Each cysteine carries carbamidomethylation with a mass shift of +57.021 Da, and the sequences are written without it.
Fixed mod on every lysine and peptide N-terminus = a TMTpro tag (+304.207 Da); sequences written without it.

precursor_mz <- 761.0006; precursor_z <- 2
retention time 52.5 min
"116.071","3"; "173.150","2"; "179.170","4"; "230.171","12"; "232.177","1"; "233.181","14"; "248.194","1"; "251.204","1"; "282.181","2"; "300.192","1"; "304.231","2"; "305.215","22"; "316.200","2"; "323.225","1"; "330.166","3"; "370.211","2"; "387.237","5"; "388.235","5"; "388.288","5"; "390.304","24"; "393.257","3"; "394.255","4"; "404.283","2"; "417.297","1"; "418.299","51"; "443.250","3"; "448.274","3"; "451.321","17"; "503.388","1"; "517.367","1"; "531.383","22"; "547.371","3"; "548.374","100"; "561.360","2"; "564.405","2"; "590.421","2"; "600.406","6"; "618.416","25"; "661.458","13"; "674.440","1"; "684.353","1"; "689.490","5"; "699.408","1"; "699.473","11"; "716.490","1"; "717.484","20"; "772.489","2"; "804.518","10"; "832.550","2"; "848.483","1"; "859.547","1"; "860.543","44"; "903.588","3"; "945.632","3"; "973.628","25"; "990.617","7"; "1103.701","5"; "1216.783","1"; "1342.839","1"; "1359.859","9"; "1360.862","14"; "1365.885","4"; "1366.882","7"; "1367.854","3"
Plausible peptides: {"ILSVE[Methyl]LPK": 0.90}
Modified residues: methylation on E5
Formula: C59[13C]14H127N11[15N]4O18
Error: +2.1 ppm
Bonds covered: 7 of 7
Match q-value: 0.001
Source protein: DNA replication complex GINS protein PSF3 (GINS3, Q9BRX5)
Neutral mass: 1519.987 Da
Stretches of unproven order: none
Fragment ions:
548.374 → y2
418.299 → b1
860.543 → b5
973.628 → b6
618.416 → b3
390.304 → a1
305.215 → intact tag
531.383 → b2
717.484 → b4
451.321 → y1
661.458 → y3
699.473 → b4-H2O
804.518 → y4
990.617 → y6
600.406 → b3-H2O
1103.701 → y7
689.490 → a4
443.250 → internal LSVE[Methyl]
945.632 → a6
330.166 → internal SVE[Methyl]
903.588 → y5
832.550 → a5
590.421 → a3
282.181 → internal LSV-H2O
503.388 → a2
300.192 → internal LSV

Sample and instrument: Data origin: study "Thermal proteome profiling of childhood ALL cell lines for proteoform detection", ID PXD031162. The material is from Homo sapiens. Sample details: material: cells; health: childhood B cell precursor acute lymphoblastic leukemia; extract: soluble protein after heat treatment; fraction: 56. Protease: trypsin. Tandem mass spectra were obtained on Q Exactive HF by means of HCD fragmentation.